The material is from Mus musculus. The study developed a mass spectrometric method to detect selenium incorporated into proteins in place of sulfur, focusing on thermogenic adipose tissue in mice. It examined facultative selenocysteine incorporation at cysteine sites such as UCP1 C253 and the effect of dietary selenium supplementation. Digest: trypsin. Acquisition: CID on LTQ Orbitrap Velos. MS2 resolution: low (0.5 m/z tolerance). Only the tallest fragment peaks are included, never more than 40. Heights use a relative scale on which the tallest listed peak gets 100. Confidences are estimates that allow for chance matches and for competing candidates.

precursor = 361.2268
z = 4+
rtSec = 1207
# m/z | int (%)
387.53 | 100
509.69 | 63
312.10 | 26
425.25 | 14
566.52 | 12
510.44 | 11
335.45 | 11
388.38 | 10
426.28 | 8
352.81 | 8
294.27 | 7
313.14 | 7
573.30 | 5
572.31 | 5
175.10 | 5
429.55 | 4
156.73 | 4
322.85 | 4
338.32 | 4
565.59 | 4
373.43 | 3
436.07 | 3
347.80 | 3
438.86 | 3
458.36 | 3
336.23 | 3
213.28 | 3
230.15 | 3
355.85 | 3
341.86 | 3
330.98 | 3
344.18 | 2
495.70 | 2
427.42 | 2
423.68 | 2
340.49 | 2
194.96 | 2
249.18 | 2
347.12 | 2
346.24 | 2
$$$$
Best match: [TMT6plex]-WK[TMT6plex]PFLHR
Conf.: 0.90
PTMs: a TMT 6/10/11-plex tag on the N-terminus and a TMT 6/10/11-plex tag on K2; Chemical formula: C65[13C]8H110N16[15N]2O12; Precursor error: +1.5 ppm; Bond coverage: 5 of 6; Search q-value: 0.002; From protein: Transmembrane protein 168 (Tmem168, Q91VX9); Position in protein: 252-258; Measured neutral mass: 1440.878 Da
Peak annotations: 175.10 is y1, 312.10 is y2, 335.45 is y5++, 387.53 is b2++, 425.25 is y3, 509.69 is b4++, 572.31 is y4